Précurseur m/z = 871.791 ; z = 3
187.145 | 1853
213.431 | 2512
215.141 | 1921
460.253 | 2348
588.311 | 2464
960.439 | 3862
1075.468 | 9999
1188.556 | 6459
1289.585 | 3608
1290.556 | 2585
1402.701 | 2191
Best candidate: VALDAGKPVGFGVLTLDDEQQGLDR
Assignment confidence: 90%
Formula: C114H185N31O39
Monoisotopic mass: 2612.3446 Da
Share of listed intensity explained: 73%
Bond coverage: 5 of 24
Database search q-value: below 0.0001
Measured neutral mass: 2612.351 Da
Stretches of unproven order: V1-T15, D18-Q20, G22-R25
Peak annotations: 460.253 (y4), 588.311 (y5), 960.439 (y8), 1075.468 (y9), 1188.556 (y10), 187.145 (int LT-CO), 215.141 (int LT)

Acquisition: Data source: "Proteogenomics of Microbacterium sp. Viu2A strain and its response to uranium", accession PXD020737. Species: Microbacterium sp. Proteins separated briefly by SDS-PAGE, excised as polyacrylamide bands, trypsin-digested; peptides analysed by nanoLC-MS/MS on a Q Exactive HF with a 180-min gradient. Recorded for this sample: strain: Viu2A. The digestion used trypsin. The mass spectrometer used for acquisition was Q Exactive HF.